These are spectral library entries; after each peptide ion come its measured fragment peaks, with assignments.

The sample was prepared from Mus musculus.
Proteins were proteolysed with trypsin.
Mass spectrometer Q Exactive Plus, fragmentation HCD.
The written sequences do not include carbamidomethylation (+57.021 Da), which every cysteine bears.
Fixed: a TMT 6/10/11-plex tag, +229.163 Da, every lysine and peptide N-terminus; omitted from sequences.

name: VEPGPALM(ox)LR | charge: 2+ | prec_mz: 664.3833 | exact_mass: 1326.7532
m/z & Intensity & assignment \\
110.071 & 5.3 &  \\
116.070 & 3.5 &  \\
136.075 & 10.7 &  \\
158.092 & 6.3 & y1-NH3+ \\
173.149 & 3.8 &  \\
175.118 & 28.6 & y1+ \\
175.155 & 3.6 &  \\
176.159 & 4.9 &  \\
186.152 & 2.6 &  \\
188.159 & 6.1 &  \\
197.128 & 3.4 &  \\
212.102 & 9.4 &  \\
229.117 & 3.6 &  \\
230.169 & 70.7 & whole tag \\
242.149 & 8.2 &  \\
248.180 & 7.6 &  \\
271.175 & 4.0 & y2-NH3+ \\
273.211 & 11.2 &  \\
288.202 & 5.5 & y2+ \\
301.243 & 19.3 & a1+ \\
323.171 & 3.4 & internal-PGPA \\
325.185 & 6.7 &  \\
329.237 & 20.8 & b1+ \\
345.196 & 35.4 &  \\
354.212 & 3.2 &  \\
355.207 & 6.9 &  \\
376.274 & 14.9 &  \\
390.725 & 2.9 &  \\
405.212 & 3.5 &  \\
424.255 & 3.2 &  \\
430.285 & 9.4 & a2+ \\
434.756 & 3.5 &  \\
436.254 & 3.4 & internal-PGPAL \\
445.259 & 3.0 &  \\
447.311 & 11.3 &  \\
458.279 & 30.6 & b2+ \\
491.298 & 5.3 &  \\
512.302 & 4.3 &  \\
536.317 & 3.0 &  \\
556.291 & 6.2 &  \\
560.394 & 10.9 &  \\
565.281 & 5.4 &  \\
597.344 & 9.5 &  \\
611.361 & 4.5 &  \\
612.352 & 6.4 & b4+ \\
632.382 & 100.0 & p-CH4SO++ \\
641.380 & 6.1 &  \\
656.869 & 3.8 &  \\
659.464 & 8.9 &  \\
669.376 & 7.7 &  \\
752.447 & 3.2 & a6+ \\
768.442 & 6.5 &  \\
780.442 & 10.0 & b6+ \\
806.485 & 27.5 & y8-CH4SO+ \\
865.536 & 3.1 & a7+ \\
870.481 & 4.2 & y8+ \\
881.525 & 3.6 &  \\
893.528 & 5.4 & b7+ \\
935.526 & 7.6 & y9-CH4SO+ \\
976.560 & 3.5 & b8-CH4SO+ \\
983.640 & 9.5 &  \\
1105.630 & 4.4 &  \\
1106.633 & 12.7 &  \\
1170.700 & 2.7 &  \\
END
Estimated probability: 99%

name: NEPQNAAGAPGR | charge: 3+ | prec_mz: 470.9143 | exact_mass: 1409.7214
m/z & Intensity & assignment \\
101.071 & 3.8 & Imm-Q \\
102.055 & 7.5 & Imm-E \\
110.071 & 17.2 &  \\
112.087 & 3.5 & Imm-R-NH3 \\
115.087 & 8.6 &  \\
116.071 & 4.4 &  \\
120.081 & 3.5 &  \\
136.076 & 5.5 &  \\
141.102 & 4.3 &  \\
155.081 & 4.5 &  \\
158.085 & 3.8 &  \\
158.092 & 9.5 & y1-NH3+ \\
175.119 & 29.9 & y1+ \\
176.159 & 8.2 &  \\
188.159 & 6.2 &  \\
216.127 & 15.2 &  \\
226.118 & 7.1 & internal-GAP \\
230.170 & 100.0 & whole tag \\
245.180 & 9.9 &  \\
247.196 & 13.5 &  \\
248.180 & 23.0 &  \\
262.183 & 7.0 &  \\
262.654 & 12.9 &  \\
263.191 & 19.6 &  \\
269.160 & 3.7 &  \\
312.166 & 19.0 & y3-NH3+ \\
323.134 & 4.9 &  \\
329.192 & 10.7 & y3+ \\
331.216 & 4.5 &  \\
338.238 & 30.6 &  \\
344.212 & 15.4 & b1+ \\
352.252 & 3.4 &  \\
376.275 & 16.1 &  \\
416.233 & 3.7 &  \\
420.765 & 6.1 &  \\
426.218 & 9.9 &  \\
438.215 & 4.2 &  \\
442.226 & 4.2 &  \\
445.260 & 22.8 & a2+ \\
451.228 & 10.5 &  \\
454.213 & 19.7 &  \\
454.268 & 37.1 &  \\
455.243 & 7.2 & b2-H2O+ \\
457.250 & 22.8 & y5+ \\
473.255 & 42.4 & b2+ \\
487.306 & 4.1 &  \\
528.288 & 22.3 & y6+ \\
559.303 & 7.2 &  \\
570.304 & 5.9 & b3+ \\
582.122 & 4.9 &  \\
587.333 & 4.5 &  \\
591.322 & 3.6 &  \\
599.323 & 3.9 & y7+ \\
636.345 & 3.4 &  \\
670.370 & 4.5 & a4+ \\
684.373 & 3.4 &  \\
698.365 & 10.7 & b4+ \\
713.367 & 6.4 & y8+ \\
750.400 & 3.6 &  \\
775.376 & 3.7 &  \\
784.400 & 3.7 &  \\
785.401 & 4.1 &  \\
787.407 & 3.3 &  \\
812.405 & 3.4 & b5+ \\
END
Estimated probability: 99%

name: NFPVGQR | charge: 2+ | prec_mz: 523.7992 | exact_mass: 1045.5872
m/z & Intensity & assignment \\
101.071 & 4.7 & Imm-Q \\
110.071 & 2.4 &  \\
112.087 & 8.6 & Imm-R-NH3 \\
115.087 & 5.3 &  \\
116.070 & 11.0 &  \\
120.081 & 13.9 & Imm-F \\
158.092 & 17.5 & y1-NH3+ \\
169.061 & 4.5 &  \\
169.133 & 12.4 & internal-PV-CO \\
173.149 & 4.2 &  \\
175.118 & 89.3 & y1+ \\
175.155 & 3.0 &  \\
176.159 & 9.7 &  \\
186.087 & 20.5 & internal-GQ \\
186.152 & 8.6 &  \\
188.159 & 9.7 &  \\
197.128 & 4.5 & internal-PV \\
226.118 & 3.0 &  \\
230.169 & 74.3 & whole tag \\
245.128 & 3.6 & internal-FP \\
248.180 & 16.3 &  \\
252.097 & 3.7 &  \\
254.149 & 2.8 & internal-PVG \\
268.139 & 3.7 &  \\
269.123 & 10.1 &  \\
283.138 & 2.8 &  \\
286.150 & 9.0 & y2-NH3+ \\
294.670 & 10.5 &  \\
303.176 & 4.0 & y2+ \\
308.133 & 2.8 &  \\
316.217 & 20.4 & a1+ \\
326.145 & 37.1 &  \\
343.172 & 17.2 & y3-NH3+ \\
344.212 & 66.2 & b1+ \\
360.199 & 9.3 & y3+ \\
376.274 & 3.0 &  \\
382.206 & 3.4 & internal-PVGQ \\
428.291 & 2.8 &  \\
463.285 & 30.7 & a2+ \\
491.280 & 100.0 & b2+ \\
496.287 & 3.6 &  \\
502.790 & 2.9 &  \\
514.794 & 9.0 & p-H2O++ \\
515.286 & 18.1 & p-NH3++ \\
539.293 & 18.9 & y5-NH3+ \\
556.318 & 33.0 & y5+ \\
580.990 & 5.5 &  \\
588.331 & 15.8 & b3+ \\
659.406 & 19.9 & a4+ \\
686.358 & 3.7 & y6-NH3+ \\
687.401 & 32.6 & b4+ \\
703.386 & 21.7 & y6+ \\
744.420 & 19.7 & b5+ \\
761.441 & 5.3 &  \\
800.400 & 3.8 &  \\
817.427 & 16.5 &  \\
871.433 & 3.1 &  \\
872.473 & 3.8 & b6+ \\
874.450 & 4.9 &  \\
888.466 & 24.6 &  \\
889.464 & 45.1 &  \\
891.473 & 47.6 &  \\
END
Estimated probability: 99%

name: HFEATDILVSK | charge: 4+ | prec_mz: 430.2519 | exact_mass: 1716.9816
m/z & Intensity & assignment \\
102.055 & 3.9 & Imm-E \\
109.076 & 7.6 &  \\
110.071 & 5.8 & Imm-H \\
120.081 & 14.1 & Imm-F \\
133.043 & 2.0 &  \\
133.086 & 2.0 &  \\
155.081 & 2.1 &  \\
158.964 & 6.0 &  \\
173.149 & 1.8 &  \\
175.156 & 2.0 &  \\
176.159 & 2.8 &  \\
185.164 & 2.1 &  \\
186.152 & 2.2 &  \\
188.159 & 4.4 &  \\
191.114 & 2.0 &  \\
204.079 & 3.7 &  \\
230.170 & 100.0 & whole tag \\
232.074 & 2.1 &  \\
248.180 & 8.4 &  \\
257.170 & 3.9 &  \\
262.207 & 25.3 &  \\
270.108 & 2.2 &  \\
308.175 & 4.7 &  \\
310.204 & 5.4 &  \\
314.683 & 2.3 &  \\
322.173 & 19.0 & b3++ \\
324.202 & 2.8 &  \\
343.252 & 2.3 &  \\
345.196 & 8.2 &  \\
357.691 & 19.8 & b4++ \\
367.228 & 12.7 & b1+ \\
370.233 & 8.4 &  \\
371.734 & 3.2 &  \\
376.275 & 28.4 & y1+ \\
385.255 & 9.2 &  \\
386.296 & 1.9 &  \\
396.049 & 2.9 &  \\
399.209 & 12.9 & b5-H2O++ \\
408.214 & 4.4 & b5++ \\
412.312 & 2.4 &  \\
413.076 & 19.0 &  \\
414.059 & 4.4 &  \\
433.295 & 3.7 &  \\
436.736 & 2.9 &  \\
443.715 & 2.0 &  \\
456.723 & 7.9 & b6-H2O++ \\
462.304 & 2.3 &  \\
463.306 & 49.3 & y2+ \\
465.728 & 30.9 & b6++ \\
495.273 & 2.2 &  \\
499.267 & 2.0 &  \\
504.938 & 2.5 &  \\
508.273 & 1.9 &  \\
513.334 & 3.8 &  \\
514.296 & 4.9 & b2+ \\
520.988 & 7.6 &  \\
521.657 & 3.9 &  \\
528.283 & 4.8 &  \\
561.305 & 2.1 &  \\
562.375 & 13.4 & y3+ \\
643.337 & 9.0 & b3+ \\
714.374 & 4.4 & b4+ \\
930.449 & 21.3 & b6+ \\
1043.531 & 2.1 & b7+ \\
END
Estimated probability: 99%